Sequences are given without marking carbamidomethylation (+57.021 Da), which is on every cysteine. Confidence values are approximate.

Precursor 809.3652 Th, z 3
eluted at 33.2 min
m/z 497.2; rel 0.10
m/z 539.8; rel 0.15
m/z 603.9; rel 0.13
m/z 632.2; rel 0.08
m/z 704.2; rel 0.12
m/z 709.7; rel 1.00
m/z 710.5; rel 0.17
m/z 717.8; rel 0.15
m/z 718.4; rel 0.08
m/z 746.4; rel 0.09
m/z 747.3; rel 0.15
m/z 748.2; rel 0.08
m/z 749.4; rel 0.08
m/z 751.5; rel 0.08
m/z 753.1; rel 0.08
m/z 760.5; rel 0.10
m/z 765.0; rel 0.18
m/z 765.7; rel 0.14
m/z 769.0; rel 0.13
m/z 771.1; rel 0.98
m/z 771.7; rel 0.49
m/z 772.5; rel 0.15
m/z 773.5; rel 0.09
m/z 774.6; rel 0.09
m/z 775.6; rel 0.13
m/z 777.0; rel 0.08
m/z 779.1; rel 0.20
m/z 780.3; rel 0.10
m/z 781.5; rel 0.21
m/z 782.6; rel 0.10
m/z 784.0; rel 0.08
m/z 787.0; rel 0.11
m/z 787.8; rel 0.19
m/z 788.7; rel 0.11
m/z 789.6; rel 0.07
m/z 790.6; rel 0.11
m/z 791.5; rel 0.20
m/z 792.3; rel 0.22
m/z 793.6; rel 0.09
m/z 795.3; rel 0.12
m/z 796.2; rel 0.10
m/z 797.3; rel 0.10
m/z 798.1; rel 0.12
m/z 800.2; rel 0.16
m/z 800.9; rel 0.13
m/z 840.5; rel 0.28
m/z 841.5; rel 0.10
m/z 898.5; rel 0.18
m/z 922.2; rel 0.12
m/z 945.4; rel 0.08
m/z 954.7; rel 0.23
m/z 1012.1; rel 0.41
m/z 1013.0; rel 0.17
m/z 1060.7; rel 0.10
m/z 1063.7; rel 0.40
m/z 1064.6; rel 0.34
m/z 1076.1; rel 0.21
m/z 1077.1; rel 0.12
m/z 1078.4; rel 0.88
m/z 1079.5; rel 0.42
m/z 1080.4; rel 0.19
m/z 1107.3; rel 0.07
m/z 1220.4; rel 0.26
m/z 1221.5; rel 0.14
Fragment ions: [(539.8, "y10^2"), (603.9, "y11^2"), (632.2, "b5"), (747.3, "b6"), (748.2, "b6+i"), (771.1, "y20^3"), (795.3, "y7"), (840.5, "y15^2"), (954.7, "y17^2"), (1012.1, "y18^2"), (1060.7, "b19^2"), (1076.1, "y19^2"), (1078.4, "y10"), (1079.5, "y10+i"), (1107.3, "b9"), (1220.4, "b10"), (1221.5, "b10+i")]
Rank 1: DCKDLDECALKPSVCGTAVCK, probability 99%
Matched intensity: 38% | Bonds covered: 11 of 20 | From protein: Vitamin K-dependent protein S (Pros1, Q08761)

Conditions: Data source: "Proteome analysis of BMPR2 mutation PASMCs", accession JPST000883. The sample comes from Mus musculus. Experimental condition: material: pulmonary artery smooth muscle cells; genotype: BMPR2 mutant, PERK conditional knockout; treatment: hypoxia. Proteins were cut into peptides with trypsin. Analysis was carried out on Orbitrap Fusion ETD. Fragments were measured at unit resolution, so match them within 0.5 m/z.